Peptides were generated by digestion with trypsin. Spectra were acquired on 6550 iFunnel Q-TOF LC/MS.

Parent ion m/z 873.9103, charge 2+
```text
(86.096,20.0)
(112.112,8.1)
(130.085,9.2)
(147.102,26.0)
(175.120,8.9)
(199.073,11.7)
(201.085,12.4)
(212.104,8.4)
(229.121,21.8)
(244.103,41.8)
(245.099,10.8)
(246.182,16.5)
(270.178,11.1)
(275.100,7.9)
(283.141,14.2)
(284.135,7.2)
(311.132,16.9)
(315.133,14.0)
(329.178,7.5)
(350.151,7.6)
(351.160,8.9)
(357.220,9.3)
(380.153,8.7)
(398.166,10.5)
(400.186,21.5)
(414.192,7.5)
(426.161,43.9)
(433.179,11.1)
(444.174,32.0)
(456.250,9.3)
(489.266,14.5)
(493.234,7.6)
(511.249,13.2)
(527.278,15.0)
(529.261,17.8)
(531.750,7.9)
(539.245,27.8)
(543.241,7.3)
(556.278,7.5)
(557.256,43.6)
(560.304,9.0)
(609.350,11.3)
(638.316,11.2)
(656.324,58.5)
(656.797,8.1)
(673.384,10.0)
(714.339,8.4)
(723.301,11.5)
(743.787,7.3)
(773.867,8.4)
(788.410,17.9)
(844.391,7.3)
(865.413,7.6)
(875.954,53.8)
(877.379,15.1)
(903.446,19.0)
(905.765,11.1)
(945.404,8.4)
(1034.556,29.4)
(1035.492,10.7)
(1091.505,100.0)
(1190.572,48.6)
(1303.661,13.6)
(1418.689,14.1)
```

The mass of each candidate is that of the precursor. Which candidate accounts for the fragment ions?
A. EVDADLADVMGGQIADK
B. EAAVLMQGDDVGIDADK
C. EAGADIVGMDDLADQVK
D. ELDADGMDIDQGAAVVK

C

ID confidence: 99%
Fragment matches:
y2	246.182
y4	489.266
y5	560.304
y6	673.384
y7	788.410
y8	903.446
y10	1091.505
y11	1190.572
y12	1303.661
y13	1418.689
y15++	773.867
b2	201.085
b5	444.174
b6	557.256
b7	656.324
b9	844.391
y1-NH3	130.085
y3-NH3	357.220
b4-H2O	311.132
b5-H2O	426.161
b6-H2O	539.245
b7-H2O	638.316
a6	529.261
precursor-NH3++	865.413
int. ADQ	315.133
immonium L/I	86.096